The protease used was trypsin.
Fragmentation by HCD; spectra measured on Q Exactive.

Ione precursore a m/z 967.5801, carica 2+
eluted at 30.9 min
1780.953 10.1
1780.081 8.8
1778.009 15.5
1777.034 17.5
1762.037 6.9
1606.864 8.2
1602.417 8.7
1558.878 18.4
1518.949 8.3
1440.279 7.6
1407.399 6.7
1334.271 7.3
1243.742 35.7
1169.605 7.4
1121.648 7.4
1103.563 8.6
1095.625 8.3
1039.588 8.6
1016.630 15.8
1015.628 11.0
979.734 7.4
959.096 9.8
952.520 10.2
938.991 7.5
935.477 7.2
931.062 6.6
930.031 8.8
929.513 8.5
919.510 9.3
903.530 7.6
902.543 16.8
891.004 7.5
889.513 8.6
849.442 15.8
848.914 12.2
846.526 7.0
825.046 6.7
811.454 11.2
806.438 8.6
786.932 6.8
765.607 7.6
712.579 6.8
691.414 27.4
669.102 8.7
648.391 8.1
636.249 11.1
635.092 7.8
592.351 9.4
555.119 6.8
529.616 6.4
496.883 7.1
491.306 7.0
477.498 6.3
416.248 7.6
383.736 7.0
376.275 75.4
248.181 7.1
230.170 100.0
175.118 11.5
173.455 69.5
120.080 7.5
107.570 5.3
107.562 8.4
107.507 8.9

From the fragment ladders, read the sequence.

The 2+ precursor at m/z 967.5801 corresponds to a neutral mass of 1933.146 Da.

y series, reading in from the C-terminus, initial value water plus a proton (19.018):
y1 376.275: +357.257 = K(+229.16)
y2 491.306: +115.031 = D
y3 592.351: +101.045 = T
y4 691.414: +99.063 = V
y5 806.438: +115.024 = D
y6 919.510: +113.072 = L/I
The last y ion falls 1014.64 short of MH+, which corresponds to a gap that this step does not resolve

b ions read from the N-terminal end; the starting point is a proton (1.007):
b1 416.248: +415.241 = W with the terminal +229.16
b3 902.543: +486.295 = perhaps E + K(+229.16) (order unknown)
b4 1015.628: +113.085 = L/I
b6 1243.742: +228.114 = perhaps D + L/I, or E + V (order unknown)
b(n) 1558.878: +315.136 = perhaps E + W (order unknown)
Delta (MH+ - H2O - last b): 357.26 = K(+229.16)

What the steps support is (tmt)-W(486.295 Da)LLDVTDK(tmt); they leave the rest open. L stands for leucine or isoleucine, which have the same mass.

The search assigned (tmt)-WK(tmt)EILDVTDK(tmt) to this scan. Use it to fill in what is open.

K(tmt)E accounts for the 486.295 gap (calc. 486.300).
Calculated mass 1933.149 Da; observed 1933.146 Da.

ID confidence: very strong, 99%
Annotated peaks: 376.275 -> y1, 491.306 -> y2, 592.351 -> y3, 691.414 -> y4, 806.438 -> y5, 919.510 -> y6, 416.248 -> b1, 902.543 -> b3, 1015.628 -> b4, 1243.742 -> b6, 1558.878 -> b9, 230.170 -> tag ion